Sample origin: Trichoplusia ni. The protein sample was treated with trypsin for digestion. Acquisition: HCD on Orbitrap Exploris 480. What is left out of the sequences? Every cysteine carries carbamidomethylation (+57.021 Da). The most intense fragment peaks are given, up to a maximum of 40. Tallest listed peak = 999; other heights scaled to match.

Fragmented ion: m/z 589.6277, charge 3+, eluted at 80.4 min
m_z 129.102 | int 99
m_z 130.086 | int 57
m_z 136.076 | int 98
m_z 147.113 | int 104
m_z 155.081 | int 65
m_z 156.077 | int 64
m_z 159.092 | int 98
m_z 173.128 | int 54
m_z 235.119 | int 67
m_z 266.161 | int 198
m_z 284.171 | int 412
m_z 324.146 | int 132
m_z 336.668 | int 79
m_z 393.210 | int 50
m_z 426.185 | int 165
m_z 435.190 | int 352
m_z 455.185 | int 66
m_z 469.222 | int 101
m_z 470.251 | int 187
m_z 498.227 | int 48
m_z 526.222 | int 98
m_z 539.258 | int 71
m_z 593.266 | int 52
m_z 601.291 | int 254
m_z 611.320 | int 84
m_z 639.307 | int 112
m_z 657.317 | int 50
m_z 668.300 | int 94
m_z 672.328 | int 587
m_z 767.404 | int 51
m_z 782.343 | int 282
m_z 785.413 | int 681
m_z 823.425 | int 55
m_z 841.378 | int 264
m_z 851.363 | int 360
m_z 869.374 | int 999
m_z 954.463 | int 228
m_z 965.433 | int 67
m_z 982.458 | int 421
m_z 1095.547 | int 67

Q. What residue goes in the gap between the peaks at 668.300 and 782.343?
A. With a residue mass of 114.043, asparagine (N) matches the gap of 114.043.

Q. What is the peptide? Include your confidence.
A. [Gln->pyro-Glu]-QAAERENSILAMWHK [99%]

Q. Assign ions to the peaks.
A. 869.37: b8 | 785.41: y6 | 672.33: y5 | 982.46: b9 | 284.17: y2 | 851.36: b8-18 | 435.19: b8^2 | 782.34: b7 | 841.38: a8 | 601.29: y4 | 954.46: a9 | 266.16: y2-18 | 470.25: y3 | 426.19: b8-18^2 | 324.15: int. WH | 147.11: y1 | 129.10: y1-18 | 159.09: immonium W | 526.22: int. AMWH | 668.30: b6 | 336.67: y5^2 | 539.26: b5 | 965.43: b9-17 | 1095.55: b10 | 455.19: int. MWH | 155.08: a2 | 130.09: y1-17 | 393.21: y6^2

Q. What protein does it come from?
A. Protein purity of essence (LOC113494523, A0A7E5VK81), residues 749 to 763.

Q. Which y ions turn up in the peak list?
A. y1, y2, y3, y4, y5 and y6.

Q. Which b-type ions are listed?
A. b5, b6, b7, b8, b9 and b10.